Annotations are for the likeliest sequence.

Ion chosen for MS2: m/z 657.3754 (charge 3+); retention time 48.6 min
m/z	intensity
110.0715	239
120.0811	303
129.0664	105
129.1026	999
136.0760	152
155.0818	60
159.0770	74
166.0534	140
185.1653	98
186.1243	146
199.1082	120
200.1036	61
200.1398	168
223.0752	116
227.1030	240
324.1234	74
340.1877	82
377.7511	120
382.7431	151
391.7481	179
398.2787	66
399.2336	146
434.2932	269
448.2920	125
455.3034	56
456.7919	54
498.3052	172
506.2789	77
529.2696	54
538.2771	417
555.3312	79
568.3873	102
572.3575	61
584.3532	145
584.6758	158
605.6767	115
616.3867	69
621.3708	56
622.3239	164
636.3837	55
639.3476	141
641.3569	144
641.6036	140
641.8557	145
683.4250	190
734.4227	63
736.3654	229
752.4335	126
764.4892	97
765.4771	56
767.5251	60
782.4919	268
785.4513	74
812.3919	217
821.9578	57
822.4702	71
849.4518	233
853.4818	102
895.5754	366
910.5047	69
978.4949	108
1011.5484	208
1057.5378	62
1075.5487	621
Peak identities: b2 at 129.0664 | y2-CH4SO at 159.0770 | y1 at 166.0534 | internal-GK at 186.1243 | internal-PE-CO at 199.1082 | b3 at 200.1036 | internal-AK at 200.1398 | y2 at 223.0752 | internal-PE at 227.1030 | y3 at 324.1234 | internal-IPE at 340.1877 | b9-H2O(2+) at 382.7431 | b9(2+) at 391.7481 | internal-GKVI at 398.2787 | b5 at 399.2336 | b10(2+) at 448.2920 | b6 at 498.3052 | y10-CH4SO(2+) at 506.2789 | y10-H2O(2+) at 529.2696 | y10(2+) at 538.2771 | b7 at 555.3312 | y6 at 622.3239 | internal-PELNGK at 639.3476 | b8 at 683.4250 | y7 at 736.3654 | b9 at 782.4919 | y8-CH4SO at 785.4513 | y16(2+) at 821.9578 | y8 at 849.4518 | b10 at 895.5754 | y9 at 978.4949 | y10-CH4SO at 1011.5484 | y10-H2O at 1057.5378 | y10 at 1075.5487
Putative IDs:
1. GAAKAVGKVIPELNGKLTGM[Oxidation]: 50%
2. GAAKAVGKVLPELNGKLTGM[Oxidation]: 50%
Neutral mass: 1969.104 Da

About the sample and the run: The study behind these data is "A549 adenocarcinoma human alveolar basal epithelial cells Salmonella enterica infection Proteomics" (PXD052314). Species in the dataset: Escherichia coli and Homo sapiens. Digestion protocol: none (no protease). Fragmentation was carried out by HCD, with Orbitrap Exploris 480 as the instrument.